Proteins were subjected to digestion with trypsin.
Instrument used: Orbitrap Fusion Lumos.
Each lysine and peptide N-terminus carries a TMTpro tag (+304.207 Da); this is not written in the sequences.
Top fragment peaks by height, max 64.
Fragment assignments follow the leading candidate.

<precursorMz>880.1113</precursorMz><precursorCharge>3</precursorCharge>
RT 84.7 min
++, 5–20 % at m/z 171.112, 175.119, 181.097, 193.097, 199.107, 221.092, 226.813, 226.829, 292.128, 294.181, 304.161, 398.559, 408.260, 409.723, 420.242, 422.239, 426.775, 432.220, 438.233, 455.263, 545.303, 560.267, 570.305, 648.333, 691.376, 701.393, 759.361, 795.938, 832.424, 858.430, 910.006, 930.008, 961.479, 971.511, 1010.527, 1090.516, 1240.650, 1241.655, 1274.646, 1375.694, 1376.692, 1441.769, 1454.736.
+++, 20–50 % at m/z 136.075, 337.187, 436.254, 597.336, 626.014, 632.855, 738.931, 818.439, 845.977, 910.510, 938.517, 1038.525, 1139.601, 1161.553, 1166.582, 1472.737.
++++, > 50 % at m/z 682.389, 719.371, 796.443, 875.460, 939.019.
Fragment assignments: 136.075 Imm-Y; 171.112 internal AV; 175.119 y1; 181.097 internal PT-H2O; 193.097 internal GY-CO; 199.107 internal PT; 221.092 internal GY; 292.128 internal YQ; 304.161 y2; 408.260 a1; 432.220 y3; 436.254 b1; 545.303 y4; 648.333 b3; 691.376 a4; 701.393 y6; 719.371 b4; 818.439 b5; 875.460 b6; 961.479 y8; 1010.527 a7; 1038.525 b7; 1090.516 y9; 1161.553 y10; 1166.582 b8; 1274.646 y11; 1375.694 y12; 1376.692 y12 isotope; 1454.736 y13-H2O; 1472.737 y13
Leading candidate: MPS[+27.9949]AVGYQPTLAEEMGVLQER, high
Formula: C108[13C]7H185N27[15N]2O37S2 | Mass error: +0.7 ppm | Intensity explained: 46% | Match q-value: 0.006